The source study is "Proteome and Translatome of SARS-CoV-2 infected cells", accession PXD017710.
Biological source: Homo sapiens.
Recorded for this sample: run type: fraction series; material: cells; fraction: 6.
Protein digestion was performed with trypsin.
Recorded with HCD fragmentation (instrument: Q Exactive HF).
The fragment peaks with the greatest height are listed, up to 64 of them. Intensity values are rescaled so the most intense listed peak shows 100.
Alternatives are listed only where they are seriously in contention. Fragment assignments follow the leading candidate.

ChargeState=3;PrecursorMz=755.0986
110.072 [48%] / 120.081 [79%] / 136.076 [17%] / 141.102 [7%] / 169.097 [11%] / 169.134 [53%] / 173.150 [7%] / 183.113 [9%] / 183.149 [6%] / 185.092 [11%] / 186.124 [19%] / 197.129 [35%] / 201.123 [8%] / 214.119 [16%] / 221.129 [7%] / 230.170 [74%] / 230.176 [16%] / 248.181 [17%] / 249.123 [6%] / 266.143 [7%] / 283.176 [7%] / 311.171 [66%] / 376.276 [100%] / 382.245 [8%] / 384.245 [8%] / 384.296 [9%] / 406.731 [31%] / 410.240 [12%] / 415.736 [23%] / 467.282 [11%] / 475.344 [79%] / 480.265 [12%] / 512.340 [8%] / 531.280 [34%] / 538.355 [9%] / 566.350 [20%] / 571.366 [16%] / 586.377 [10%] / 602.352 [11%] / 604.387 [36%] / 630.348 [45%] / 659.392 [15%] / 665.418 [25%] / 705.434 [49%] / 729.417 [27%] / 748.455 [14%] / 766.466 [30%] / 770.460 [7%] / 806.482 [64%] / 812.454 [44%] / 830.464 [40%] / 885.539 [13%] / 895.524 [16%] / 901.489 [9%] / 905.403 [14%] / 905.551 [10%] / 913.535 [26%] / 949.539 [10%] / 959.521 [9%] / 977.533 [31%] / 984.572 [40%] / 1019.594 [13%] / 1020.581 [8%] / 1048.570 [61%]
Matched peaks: y1 = 376.276, y2 = 475.344, y3 = 604.387, y4 = 705.434, y5 = 806.482, y6 = 905.551, y7 = 1019.594, b2 = 384.245, b3 = 531.280, b4 = 630.348, b5 = 729.417, b6 = 830.464, b7 = 977.533, b8 = 1048.570, y3-H2O = 586.377, b3-CH4SO = 467.282, b4-CH4SO = 566.350, b5-CH4SO = 665.418, b6-CH4SO = 766.466, b6-H2O = 812.454, b7-CH4SO = 913.535, b7-H2O = 959.521, b8-CH4SO = 984.572, a4 = 602.352, a7 = 949.539, a8 = 1020.581, internal-AP-CO = 141.102, internal-AP = 169.097, internal-PV-CO = 169.134, internal-VT-H2O = 183.113, internal-VN-CO = 186.124, internal-PV = 197.129, internal-VT = 201.123, internal-VN = 214.119, internal-TF-CO = 221.129, internal-TF = 249.123, internal-PVN = 311.171, internal-PVNV = 410.240, Imm-F = 120.081, tag ion = 230.170
Putative peptide: (tmt)-PGM(ox)VVTFAPVNVTTEVK(tmt), 0.80 or (tmt)-P(ox)GMVVTFAPVNVTTEVK(tmt), 0.15
The fragments leave the site open.